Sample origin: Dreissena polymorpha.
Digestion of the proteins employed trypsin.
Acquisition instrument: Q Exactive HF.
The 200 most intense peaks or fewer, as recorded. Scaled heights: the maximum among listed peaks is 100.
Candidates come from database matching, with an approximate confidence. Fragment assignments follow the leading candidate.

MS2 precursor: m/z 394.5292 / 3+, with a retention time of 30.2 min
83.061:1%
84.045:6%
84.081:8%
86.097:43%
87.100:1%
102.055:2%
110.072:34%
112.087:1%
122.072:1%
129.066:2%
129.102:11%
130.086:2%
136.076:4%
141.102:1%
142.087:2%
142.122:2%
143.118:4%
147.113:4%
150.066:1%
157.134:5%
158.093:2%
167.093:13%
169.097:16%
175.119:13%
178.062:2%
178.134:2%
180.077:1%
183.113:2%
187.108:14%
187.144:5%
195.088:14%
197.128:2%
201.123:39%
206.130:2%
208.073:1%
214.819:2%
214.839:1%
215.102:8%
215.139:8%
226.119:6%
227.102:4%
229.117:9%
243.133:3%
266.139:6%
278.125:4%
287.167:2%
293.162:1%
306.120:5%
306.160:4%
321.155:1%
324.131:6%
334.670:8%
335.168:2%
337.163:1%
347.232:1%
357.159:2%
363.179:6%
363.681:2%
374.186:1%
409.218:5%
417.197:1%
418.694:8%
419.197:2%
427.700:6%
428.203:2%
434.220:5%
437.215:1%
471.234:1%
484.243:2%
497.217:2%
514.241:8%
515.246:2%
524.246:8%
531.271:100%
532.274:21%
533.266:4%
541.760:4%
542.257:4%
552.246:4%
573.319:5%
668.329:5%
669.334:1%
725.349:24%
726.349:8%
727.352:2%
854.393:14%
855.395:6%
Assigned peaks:
y(1) +R 175.119
y(2) +M 306.160
y(3) +Q 434.220
y(4) +P 531.271
y(4)^2+ 266.139
y(5) +H 668.329
y(5)^2+ 334.670
y(6) +G 725.349
y(6)^2+ 363.179
y(7) +E 854.393
y(7)^2+ 427.700
y(8)^2+ +L 484.243
y(9)^2+ +D 541.760
b(2) +VD 215.102
y(1)-NH3 158.093
y(3)-NH3 417.197
y(7)-H2O^2+ 418.694
a(2) 187.108
internal GH-CO 167.093
internal GH 195.088
internal DL-CO 201.123
internal LE-CO 215.139
internal PQ 226.119
internal DL 229.117
internal LE 243.133
internal EGH-H2O 306.120
internal EGH 324.131
internal PQM 357.159
internal LEGH 437.215
E-H2O immonium 84.045
L/I immonium 86.097
E immonium 102.055
H immonium 110.072
R-NH3 immonium 112.087
L/I immonium isotope 87.100
y(5)^2+ isotope 335.168
y(6)^2+ isotope 363.681
y(7)-H2O^2+ isotope 419.197
y(7)^2+ isotope 428.203
y(4) isotope 532.274
y(9)^2+ isotope 542.257
y(5) isotope 669.334
y(6) isotope 726.349
y(6) 2nd isotope 727.352
y(7) isotope 855.395
Leading candidate: VDLEGHPQMR
Est. probability: 0.99
Molecular formula: C49H80N16O16S
Calculated monoisotopic mass: 1180.5659 Da
Bonds covered: 9 of 9
Source protein: NTR domain-containing protein (DPMN_172131, A0A9D4E2J1)
Organism: Dreissena polymorpha
Measured neutral mass: 1180.566 Da